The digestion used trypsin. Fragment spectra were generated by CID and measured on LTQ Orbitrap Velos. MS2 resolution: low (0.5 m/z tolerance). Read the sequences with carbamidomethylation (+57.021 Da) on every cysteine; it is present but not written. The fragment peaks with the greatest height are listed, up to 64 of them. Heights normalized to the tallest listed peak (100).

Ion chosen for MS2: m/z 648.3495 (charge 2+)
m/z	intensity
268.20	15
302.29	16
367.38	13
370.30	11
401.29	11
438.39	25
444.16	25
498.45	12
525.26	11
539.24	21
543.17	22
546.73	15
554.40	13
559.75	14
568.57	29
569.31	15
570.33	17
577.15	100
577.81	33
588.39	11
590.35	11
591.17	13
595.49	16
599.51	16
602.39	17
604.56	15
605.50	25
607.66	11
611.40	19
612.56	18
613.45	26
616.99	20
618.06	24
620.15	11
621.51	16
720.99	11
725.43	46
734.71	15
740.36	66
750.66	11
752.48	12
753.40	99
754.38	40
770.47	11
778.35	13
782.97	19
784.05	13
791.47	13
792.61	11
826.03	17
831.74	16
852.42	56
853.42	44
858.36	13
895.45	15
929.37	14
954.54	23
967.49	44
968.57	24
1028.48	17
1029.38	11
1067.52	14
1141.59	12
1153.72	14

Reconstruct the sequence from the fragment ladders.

Taking the precursor at m/z 648.3495 with its charge of 2+, we get a neutral mass of 1294.684 Da.

y series, reading in from the C-terminus, initial value water plus a proton (19.018):
y? 268.20: +249.18 = a gap, left open
y? 367.38: +99.18 = V
y? 438.39: +71.01 = A
y? 753.40: +315.01 = a mass that would fit E + W
y? 852.42: +99.02 = V
y? 967.49: +115.07 = D
y? 1153.72: +186.23 = W
End of the y ladder to MH+: 141.97 = a mass that would fit A + A

Start at 1.007 (a proton) and follow the b series from the N-terminus:
b? 444.16: +443.15 = a gap, left open
b? 543.17: +99.01 = V
b? 858.36: +315.19 = a mass that would fit E + W
b? 929.37: +71.01 = A
b? 1028.48: +99.11 = V
b? 1141.59: +113.11 = L/I
End of the b ladder to MH+ - H2O: 136.09 = a gap, left open

These steps get as far as [141.97]WDV[315.19]AVL[136.09], leaving the gaps open. I and L are not distinguished.

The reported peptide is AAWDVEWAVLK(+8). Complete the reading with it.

- AA: calculated 142.074, observed 141.97
- EW: calculated 315.122, observed 315.19
- K(+8): calculated 136.109, observed 136.09
Its calculated mass is 1294.680 Da, and the precursor gives 1294.684.

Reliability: firm
Peak assignments:
- 268.20: y2
- 367.38: y3
- 438.39: y4
- 444.16: b4
- 525.26: b5-H2O
- 543.17: b5
- 577.15: y9^2
- 753.40: y6
- 754.38: y6 M+1
- 852.42: y7
- 858.36: b7
- 929.37: b8
- 967.49: y8
- 968.57: y8 M+1
- 1028.48: b9
- 1029.38: b9 M+1
- 1141.59: b10
- 1153.72: y9